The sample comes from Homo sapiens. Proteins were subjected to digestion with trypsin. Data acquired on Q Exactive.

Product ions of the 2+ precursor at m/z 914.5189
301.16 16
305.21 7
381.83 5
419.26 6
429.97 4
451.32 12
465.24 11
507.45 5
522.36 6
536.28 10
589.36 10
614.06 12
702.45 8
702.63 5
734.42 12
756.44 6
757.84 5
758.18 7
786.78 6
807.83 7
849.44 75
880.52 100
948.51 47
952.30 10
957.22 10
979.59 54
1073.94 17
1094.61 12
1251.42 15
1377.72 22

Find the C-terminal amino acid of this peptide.
It is lysine (K).

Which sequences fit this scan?
1. [TMTpro]-C[Carbamidomethyl]AVVDVPFGGAK[TMTpro] - 0.99

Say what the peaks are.
451.32	y1
522.36	y2
880.52	y6
979.59	y7
1094.61	y8
465.24	b1
536.28	b2
734.42	b4
849.44	b5
948.51	b6
1377.72	b11
305.21	whole tag